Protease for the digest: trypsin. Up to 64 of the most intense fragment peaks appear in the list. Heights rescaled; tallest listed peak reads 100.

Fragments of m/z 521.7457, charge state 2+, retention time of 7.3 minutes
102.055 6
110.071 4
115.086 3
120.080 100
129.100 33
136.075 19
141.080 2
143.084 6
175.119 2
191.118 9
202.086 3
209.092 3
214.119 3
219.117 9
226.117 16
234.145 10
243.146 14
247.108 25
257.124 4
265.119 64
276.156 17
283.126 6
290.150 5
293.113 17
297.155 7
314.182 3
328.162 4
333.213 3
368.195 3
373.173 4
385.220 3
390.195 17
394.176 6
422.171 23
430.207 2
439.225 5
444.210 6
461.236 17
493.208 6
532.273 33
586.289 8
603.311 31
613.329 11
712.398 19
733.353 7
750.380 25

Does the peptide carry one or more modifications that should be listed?
Modifications to report: none.

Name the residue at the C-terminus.
E = glutamate.

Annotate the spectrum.
276.156  y2 +KE
390.195  y3 +N
461.236  y4 +A
532.273  y5 +A
603.311  y6 +A
750.380  y7 +F
293.113  b2 +EY
373.173  y3-NH3
444.210  y4-NH3
586.289  y6-NH3
733.353  y7-NH3
422.171  b3-H2O
493.208  b4-H2O
102.055  a1
265.119  a2
214.119  int. AAA
243.146  int. NK
257.124  int. AAN
290.150  int. FAA
314.182  int. ANK
328.162  int. AAAN
385.220  int. AANK
120.080  imm. F
136.075  imm. Y

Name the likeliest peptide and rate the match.
- EYFAAANKE (0.99)

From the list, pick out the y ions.
y2, y3, y4, y5, y6 and y7.

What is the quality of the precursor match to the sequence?
Calculation gives m/z 521.7456, hence an error of +0.1 ppm.